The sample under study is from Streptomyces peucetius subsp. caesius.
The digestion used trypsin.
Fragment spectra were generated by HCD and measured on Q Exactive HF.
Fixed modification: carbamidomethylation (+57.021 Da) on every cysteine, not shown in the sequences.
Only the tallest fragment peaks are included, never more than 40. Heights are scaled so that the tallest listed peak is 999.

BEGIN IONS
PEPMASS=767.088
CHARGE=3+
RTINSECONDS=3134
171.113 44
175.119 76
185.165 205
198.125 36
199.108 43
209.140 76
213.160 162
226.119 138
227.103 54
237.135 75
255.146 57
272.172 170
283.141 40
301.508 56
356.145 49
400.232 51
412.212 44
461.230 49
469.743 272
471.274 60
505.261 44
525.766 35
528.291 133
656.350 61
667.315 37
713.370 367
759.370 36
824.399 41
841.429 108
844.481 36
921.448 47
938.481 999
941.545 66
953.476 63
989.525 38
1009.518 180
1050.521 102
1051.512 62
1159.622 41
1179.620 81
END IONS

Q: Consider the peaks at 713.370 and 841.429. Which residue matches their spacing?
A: Subtraction gives 128.059, which matches the residue mass of glutamine (Q) (128.059).

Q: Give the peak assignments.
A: 171.113 int. LG; 175.119 y1; 185.165 a2; 198.125 int. PQ-CO; 213.160 b2; 226.119 int. PQ; 255.146 y2-NH3; 272.172 y2; 283.141 int. PQG; 400.232 y3; 461.230 y9-NH3²⁺; 469.743 y9²⁺; 505.261 y10²⁺; 528.291 y5; 656.350 y6; 713.370 y7; 824.399 y8-NH3; 841.429 y8; 921.448 y9-NH3; 938.481 y9; 989.525 b9-H2O; 1009.518 y10; 1179.620 y12

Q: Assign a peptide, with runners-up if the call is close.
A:
* LVLSQYTTTLGIAPQGQGAQPR | 99%

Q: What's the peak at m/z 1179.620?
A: The identity of the m/z 1179.620 peak is y12: the last 12 residues (GIAPQGQGAQPR), charge 1+.

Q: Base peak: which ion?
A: The peak at m/z 938.481 is y9: the last 9 residues (PQGQGAQPR), charge 1+.

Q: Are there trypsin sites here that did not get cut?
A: None present.